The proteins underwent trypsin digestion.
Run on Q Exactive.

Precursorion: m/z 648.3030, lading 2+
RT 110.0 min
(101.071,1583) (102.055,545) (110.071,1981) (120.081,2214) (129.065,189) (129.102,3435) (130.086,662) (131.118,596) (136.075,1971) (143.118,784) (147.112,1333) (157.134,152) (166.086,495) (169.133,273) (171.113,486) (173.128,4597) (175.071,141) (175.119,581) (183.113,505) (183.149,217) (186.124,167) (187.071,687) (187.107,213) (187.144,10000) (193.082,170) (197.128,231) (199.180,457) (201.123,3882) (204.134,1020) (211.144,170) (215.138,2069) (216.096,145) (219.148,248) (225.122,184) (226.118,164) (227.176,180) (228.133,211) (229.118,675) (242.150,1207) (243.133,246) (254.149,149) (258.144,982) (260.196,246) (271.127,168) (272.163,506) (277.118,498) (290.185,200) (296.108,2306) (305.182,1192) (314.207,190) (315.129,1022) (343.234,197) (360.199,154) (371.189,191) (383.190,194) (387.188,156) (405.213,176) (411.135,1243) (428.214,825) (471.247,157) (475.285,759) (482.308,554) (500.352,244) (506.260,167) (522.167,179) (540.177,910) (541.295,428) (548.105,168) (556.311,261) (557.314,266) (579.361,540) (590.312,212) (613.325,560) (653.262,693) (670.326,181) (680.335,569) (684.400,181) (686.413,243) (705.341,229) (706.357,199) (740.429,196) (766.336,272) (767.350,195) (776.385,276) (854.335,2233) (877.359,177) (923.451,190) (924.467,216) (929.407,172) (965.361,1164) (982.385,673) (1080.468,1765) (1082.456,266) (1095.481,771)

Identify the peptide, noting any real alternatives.
SLLQC[Methylthio]DDGITGK
Confidence: 0.99
Alternative assignments: -

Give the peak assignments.
147.112 y1 | 204.134 y2 | 305.182 y3 | 475.285 y5 | 590.312 y6 | 705.341 y7 | 854.335 y8 | 1095.481 y10 | 201.123 b2 | 314.207 b3 | 129.102 y1-H2O | 130.086 y1-NH3 | 186.124 y2-H2O | 187.107 y2-NH3 | 965.361 y9-NH3 | 183.113 b2-H2O | 173.128 a2 | 387.188 int. DGIT | 101.071 Q immonium